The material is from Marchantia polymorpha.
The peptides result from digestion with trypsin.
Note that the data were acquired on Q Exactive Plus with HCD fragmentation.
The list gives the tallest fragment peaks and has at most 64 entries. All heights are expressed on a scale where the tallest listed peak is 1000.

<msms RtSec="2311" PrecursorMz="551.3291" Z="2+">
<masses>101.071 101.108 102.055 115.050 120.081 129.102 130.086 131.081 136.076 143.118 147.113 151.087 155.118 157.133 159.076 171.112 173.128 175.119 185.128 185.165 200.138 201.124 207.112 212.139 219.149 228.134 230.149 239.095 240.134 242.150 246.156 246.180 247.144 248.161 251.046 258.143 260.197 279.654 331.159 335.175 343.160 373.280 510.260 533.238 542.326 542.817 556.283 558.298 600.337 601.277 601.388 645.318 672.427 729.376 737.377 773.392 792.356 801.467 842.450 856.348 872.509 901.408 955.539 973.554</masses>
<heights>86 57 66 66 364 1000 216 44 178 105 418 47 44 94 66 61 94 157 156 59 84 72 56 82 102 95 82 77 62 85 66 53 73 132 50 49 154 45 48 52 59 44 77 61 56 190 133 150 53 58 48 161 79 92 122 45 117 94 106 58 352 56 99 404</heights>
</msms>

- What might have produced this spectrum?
  KTAEAVEILK (prob. 0.99)

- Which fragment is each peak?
  129.102 y1-H2O+
147.113 y1+
973.554 y9+
872.509 y8+
130.086 y1-NH3+
542.817 precursor-NH3++
260.197 y2+
955.539 b9+
801.467 y7+
729.376 b7+
212.139 b2-H2O+
230.149 b2+
672.427 y6+
102.055 imm. E
101.108 a1+
542.326 precursor-H2O++
600.337 b6+
601.388 y5+
373.280 y3+

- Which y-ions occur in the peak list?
  y1, y2, y3, y5, y6, y7, y8 and y9.